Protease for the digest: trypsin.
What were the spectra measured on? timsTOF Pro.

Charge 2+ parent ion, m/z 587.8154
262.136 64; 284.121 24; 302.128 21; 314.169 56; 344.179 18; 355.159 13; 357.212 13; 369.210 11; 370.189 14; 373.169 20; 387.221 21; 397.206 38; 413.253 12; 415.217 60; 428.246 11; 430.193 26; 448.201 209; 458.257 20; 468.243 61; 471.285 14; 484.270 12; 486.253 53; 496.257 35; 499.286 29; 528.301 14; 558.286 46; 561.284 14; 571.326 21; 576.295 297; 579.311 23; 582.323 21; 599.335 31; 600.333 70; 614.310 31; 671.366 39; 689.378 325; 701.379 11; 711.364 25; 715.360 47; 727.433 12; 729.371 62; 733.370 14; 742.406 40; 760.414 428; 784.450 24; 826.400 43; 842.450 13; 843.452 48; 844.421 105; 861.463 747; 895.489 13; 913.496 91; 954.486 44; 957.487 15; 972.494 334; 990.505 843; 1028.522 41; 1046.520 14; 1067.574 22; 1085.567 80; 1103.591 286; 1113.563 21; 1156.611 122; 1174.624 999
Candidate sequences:
1. ALETALKGEDK (0.99)
PTMs: none; Molecular formula: C50H87N13O19; Precursor mass error: -6.7 ppm; Residues the ladder does not order: none
Ions assigned:
1174.624  precursor+
990.505  y9+
861.463  y8+
760.414  y7+
972.494  y9-H2O+
689.378  y6+
576.295  y5+
1103.591  y10+
448.201  y4+
913.496  b9+
1085.567  y10-H2O+
262.136  y2+
468.243  b5-H2O+
415.217  b4+
314.169  b3+
486.253  b5+
843.452  y8-H2O+
558.286  y5-H2O+
1028.522  b10+
742.406  y7-H2O+
671.366  y6-H2O+
397.206  b4-H2O+
599.335  b6+
430.193  y4-H2O+
784.450  b8+
387.221  a4+
373.169  y3-H2O+
458.257  a5+
344.179  int LET
895.489  b9-H2O+
727.433  b7+
428.246  int LKGE